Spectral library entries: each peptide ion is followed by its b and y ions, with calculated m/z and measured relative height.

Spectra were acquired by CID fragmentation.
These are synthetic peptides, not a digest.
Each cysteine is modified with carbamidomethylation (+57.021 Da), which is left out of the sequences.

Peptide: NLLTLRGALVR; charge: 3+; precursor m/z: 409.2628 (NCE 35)
228.1343, 0.09 <b2>
341.2183, 0.03 <b3>
387.2714, 0.02 <y3>
392.7612, 0.03 <y7++>
442.2660, 0.01 <b4>
443.2851, 0.15 <y8++>
499.8271, 1.00 <y9++>
515.3300, 0.01 <y5>
556.3691, 0.02 <y10++>

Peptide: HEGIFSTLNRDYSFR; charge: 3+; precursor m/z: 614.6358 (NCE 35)
267.1088, 0.10 <b2>
409.2194, 0.02 <y3>
437.2143, 0.03 <b4>
572.2827, 0.10 <y4>
584.2827, 0.01 <b5>
586.2964, 0.01 <y9++>
629.8124, 0.04 <y10++>
635.8124, 0.08 <b11++>
671.3148, 0.02 <b6>
687.3097, 0.01 <y5>
703.3466, 0.18 <y11++>
759.8886, 0.06 <y12++>
760.8600, 0.03 <b13++>
772.3624, 0.01 <b7>
788.3994, 1.00 <y13++>
834.3943, 0.03 <b14++>
852.9207, 0.63 <y14++>

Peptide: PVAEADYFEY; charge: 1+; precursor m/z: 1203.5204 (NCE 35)
397.2082, 0.14 <b4>
468.2453, 0.20 <b5>
583.2722, 0.53 <b6>
621.2555, 0.01 <y4>
746.3356, 0.45 <b7>
807.3196, 0.02 <y6>
893.4039, 0.53 <b8>
936.3622, 0.03 <y7>
1007.3993, 0.06 <y8>
1022.4465, 1.00 <b9>

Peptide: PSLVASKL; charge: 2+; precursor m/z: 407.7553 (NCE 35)
132.1019, 0.25 <y1>
185.0921, 0.47 <b2>
260.1969, 0.14 <y2>
298.1761, 0.39 <b3>
315.7129, 0.03 <y6++>
342.2080, 0.25 <b7++>
347.2289, 0.19 <y3>
359.2289, 0.53 <y7++>
397.2445, 0.47 <b4>
418.2660, 0.67 <y4>
468.2816, 0.19 <b5>
517.3344, 0.89 <y5>
555.3137, 0.33 <b6>
630.4185, 1.00 <y6>
683.4086, 0.39 <b7>
717.4505, 0.56 <y7>

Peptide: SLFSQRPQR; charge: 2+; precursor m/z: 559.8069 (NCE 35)
175.1190, 0.30 <y1>
201.1234, 0.19 <b2>
278.6693, 0.03 <y4++>
303.1775, 0.20 <y2>
342.6986, 0.10 <y5++>
348.1918, 0.15 <b3>
360.1954, 0.02 <b6++>
386.2146, 0.18 <y6++>
400.2303, 1.00 <y3>
408.7218, 0.03 <b7++>
435.2238, 0.14 <b4>
459.7488, 0.43 <y7++>
516.2909, 0.26 <y8++>
684.3900, 0.05 <y5>
719.3835, 0.62 <b6>
771.4220, 0.15 <y6>
816.4363, 0.06 <b7>
918.4904, 0.05 <y7>
944.4948, 0.88 <b8>

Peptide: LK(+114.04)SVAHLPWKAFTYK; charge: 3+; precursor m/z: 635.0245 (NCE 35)
271.6685, 0.13 <b4++>
279.6497, 0.02 <y4++>
310.1761, 0.04 <y2>
315.1683, 0.03 <y5++>
356.2292, 0.13 <b2>
375.7165, 0.47 <b6++>
379.2158, 0.02 <y6++>
411.2238, 0.11 <y3>
432.2585, 0.22 <b7++>
443.2613, 0.09 <b3>
472.2554, 0.05 <y7++>
480.7849, 0.06 <b8++>
520.7818, 0.89 <y8++>
542.3297, 0.07 <b4>
558.2922, 0.12 <y4>
573.8246, 0.08 <b9++>
577.3239, 0.54 <y9++>
613.3668, 0.31 <b5>
629.3293, 0.08 <y5>
645.8533, 0.09 <y10++>
673.3906, 0.07 <b11++>
681.3719, 0.16 <y11++>
730.9061, 0.20 <y12++>
746.9248, 0.05 <b12++>
750.4257, 0.30 <b6>
757.4243, 0.17 <y6>
774.4221, 1.00 <y13++>
797.4487, 0.08 <b13++>
863.5098, 0.42 <b7>
878.9803, 0.16 <b14++>
895.4910, 0.18 <y14++>
943.5036, 0.06 <y7>
960.5625, 0.02 <b8>
1040.5564, 0.63 <y8>
1146.6418, 0.02 <b9>
1153.6405, 0.02 <y9>

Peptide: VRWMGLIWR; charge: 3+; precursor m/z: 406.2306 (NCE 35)
175.1190, 0.07 <y1>
237.6448, 0.46 <y3++>
256.1768, 0.02 <b2>
287.1519, 0.03 <b4++>
294.1868, 0.25 <y4++>
315.6627, 0.13 <b5++>
322.6976, 0.10 <y5++>
361.1983, 0.87 <y2>
372.2047, 0.94 <b6++>
388.2178, 0.31 <y6++>
428.7467, 0.51 <b7++>
442.2561, 0.02 <b3>
474.2823, 1.00 <y3>
481.2575, 0.06 <y7++>
521.7864, 0.04 <b8++>
559.3080, 0.04 <y8++>
573.2966, 0.12 <b4>
587.3664, 0.10 <y4>
630.3181, 0.17 <b5>
644.3879, 0.17 <y5>
743.4021, 0.37 <b6>
856.4862, 0.02 <b7>

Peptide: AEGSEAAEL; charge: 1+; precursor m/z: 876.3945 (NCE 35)
258.1085, 0.01 <b3>
345.1405, 0.03 <b4>
403.2187, 0.02 <y4>
474.1831, 0.09 <b5>
532.2613, 0.03 <y5>
545.2202, 0.20 <b6>
616.2573, 0.43 <b7>
676.3148, 0.09 <y7>
745.2999, 1.00 <b8>

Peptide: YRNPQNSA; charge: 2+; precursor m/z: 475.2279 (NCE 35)
177.0870, 0.16 <y2>
291.1299, 0.18 <y3>
320.1717, 0.21 <b2>
387.1881, 0.15 <b6++>
419.1885, 0.02 <y4>
430.7041, 1.00 <b7++>
434.2146, 0.26 <b3>
516.2413, 0.20 <y5>
531.2674, 0.03 <b4>
630.2842, 0.25 <y6>
659.3260, 0.48 <b5>
773.3689, 0.41 <b6>